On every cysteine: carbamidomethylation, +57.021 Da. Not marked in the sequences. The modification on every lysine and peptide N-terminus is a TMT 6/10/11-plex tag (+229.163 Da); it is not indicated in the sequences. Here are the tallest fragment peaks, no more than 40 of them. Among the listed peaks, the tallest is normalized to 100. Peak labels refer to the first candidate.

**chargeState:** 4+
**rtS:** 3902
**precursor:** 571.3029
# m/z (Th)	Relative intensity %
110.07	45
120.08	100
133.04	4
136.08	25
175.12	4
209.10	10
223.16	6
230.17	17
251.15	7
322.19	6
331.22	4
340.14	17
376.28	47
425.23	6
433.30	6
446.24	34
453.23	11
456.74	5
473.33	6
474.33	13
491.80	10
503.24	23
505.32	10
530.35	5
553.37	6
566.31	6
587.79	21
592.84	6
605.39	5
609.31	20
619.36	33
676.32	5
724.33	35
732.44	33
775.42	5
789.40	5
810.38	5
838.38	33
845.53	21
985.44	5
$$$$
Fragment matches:
| m/z | ion |
|---|---|
| 110.07 | imm(H) |
| 120.08 | imm(F) |
| 136.08 | imm(Y) |
| 209.10 | internal AH |
| 223.16 | internal HL-CO |
| 230.17 | intact tag |
| 251.15 | internal HL |
| 322.19 | internal AHL |
| 331.22 | b_1 |
| 340.14 | internal MAH |
| 376.28 | y_1 |
| 446.24 | b_2 |
| 453.23 | internal LMAH |
| 491.80 | y_6^2+ |
| 505.32 | y_2 |
| 592.84 | y_8^2+ |
| 609.31 | b_3 |
| 619.36 | y_3 |
| 724.33 | b_4 |
| 732.44 | y_4 |
| 810.38 | a_5 |
| 838.38 | b_5 |
| 845.53 | y_5 |
| 985.44 | b_6 |
Match: TDYDNFLMAHLINEK
Probability: 99%
Monoisotopic mass: 2281.1818 Da
Intensity explained: 81%
Bond coverage: 13 of 14
Order not fixed by the main ion series: M8-A9

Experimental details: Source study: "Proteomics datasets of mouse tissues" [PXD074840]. Sample source (organism): Mus musculus. Experimental condition: strain: C57BL/6N; sex: male and female mixed in TMT set. Peptides were generated by digestion with trypsin. Which instrument and fragmentation? Orbitrap Exploris 240 and HCD.